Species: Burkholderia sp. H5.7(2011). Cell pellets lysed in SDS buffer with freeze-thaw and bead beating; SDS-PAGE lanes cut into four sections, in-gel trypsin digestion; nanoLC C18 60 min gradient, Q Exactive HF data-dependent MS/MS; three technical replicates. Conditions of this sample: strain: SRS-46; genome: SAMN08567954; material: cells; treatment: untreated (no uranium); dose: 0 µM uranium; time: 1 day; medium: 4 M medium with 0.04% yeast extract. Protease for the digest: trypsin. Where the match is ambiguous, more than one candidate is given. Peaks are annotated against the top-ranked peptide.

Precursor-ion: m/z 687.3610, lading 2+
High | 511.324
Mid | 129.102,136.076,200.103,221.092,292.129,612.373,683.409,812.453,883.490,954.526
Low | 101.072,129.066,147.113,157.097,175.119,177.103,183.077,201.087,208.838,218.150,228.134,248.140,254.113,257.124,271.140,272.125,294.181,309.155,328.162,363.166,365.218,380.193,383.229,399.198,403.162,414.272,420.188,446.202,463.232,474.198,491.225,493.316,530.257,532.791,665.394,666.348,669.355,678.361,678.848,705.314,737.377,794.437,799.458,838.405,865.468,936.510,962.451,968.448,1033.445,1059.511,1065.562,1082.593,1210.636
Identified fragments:
147.113 → y1
218.150 → y2
414.272 → y4
511.324 → y5
612.373 → y6
683.409 → y7
812.453 → y8
883.490 → y9
954.526 → y10
1082.593 → y11
1210.636 → y13
221.092 → b2
292.129 → b3
420.188 → b4
491.225 → b5
129.102 → y1-H2O
665.394 → y7-H2O
794.437 → y8-H2O
936.510 → y10-H2O
1065.562 → y11-NH3
532.791 → y11-H2O^2+
403.162 → b4-NH3
474.198 → b5-NH3
463.232 → a5
678.848 → p-NH3^2+
129.066 → GA internal
183.077 → AE-H2O internal
200.103 → AQ internal
201.087 → AE internal
254.113 → AAE-H2O internal
257.124 → GAQ internal
271.140 → AQA internal
272.125 → AAE internal
294.181 → PPV internal
328.162 → GAQA internal
365.218 → PPVA internal
101.072 → imm Q
136.076 → imm Y
Rank 1: YGAQAAEATPPVAK
Est. probability: 99%
PTMs: none
Formula: C61H96N16O20
Monoisotopic mass: 1372.6987 Da
Error: +6.4 ppm
Intensity explained: 78%
Bonds covered: 12 of 13
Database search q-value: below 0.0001
Observed mass: 1372.707 Da
Stretches of unproven order: P11-V12